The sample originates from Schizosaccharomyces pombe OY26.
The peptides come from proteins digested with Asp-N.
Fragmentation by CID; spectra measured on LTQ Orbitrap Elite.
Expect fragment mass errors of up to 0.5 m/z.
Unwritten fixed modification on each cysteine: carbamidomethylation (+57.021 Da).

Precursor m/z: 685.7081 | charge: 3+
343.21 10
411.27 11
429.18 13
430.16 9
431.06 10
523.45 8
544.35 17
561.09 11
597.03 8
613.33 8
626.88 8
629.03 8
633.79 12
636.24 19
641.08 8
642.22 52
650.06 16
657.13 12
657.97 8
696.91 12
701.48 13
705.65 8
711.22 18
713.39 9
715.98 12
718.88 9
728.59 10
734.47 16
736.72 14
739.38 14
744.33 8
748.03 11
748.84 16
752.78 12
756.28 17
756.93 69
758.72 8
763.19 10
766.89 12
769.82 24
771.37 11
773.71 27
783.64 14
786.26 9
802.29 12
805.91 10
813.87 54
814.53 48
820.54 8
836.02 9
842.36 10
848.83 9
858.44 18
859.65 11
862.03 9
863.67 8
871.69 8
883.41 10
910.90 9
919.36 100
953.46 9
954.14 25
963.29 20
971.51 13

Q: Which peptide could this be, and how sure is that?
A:
1. DPTANFVIINQKGIDPLSL [99%]

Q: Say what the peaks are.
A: 411.27 y(4)-H2O, 429.18 y(4), 544.35 y(5), 705.65 y(13)++, 813.87 b(15)++, 836.02 y(15)++, 842.36 y(8), 858.44 b(8), 871.69 y(16)++, 919.36 b(17)++, 971.51 b(9)

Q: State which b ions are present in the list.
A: b8, b9, b15 and b17.

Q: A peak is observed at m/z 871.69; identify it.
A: m/z 871.69 is assigned as y(16)++, that is, the last 16 residues (ANFVIINQKGIDPLSL), charge 2+.

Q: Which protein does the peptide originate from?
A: T-complex protein 1 subunit zeta (cct6, O94515), residues 283 to 301.

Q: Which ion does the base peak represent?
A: m/z 919.36 represents b(17)++, namely the first 17 residues (DPTANFVIINQKGIDPL), charge 2+.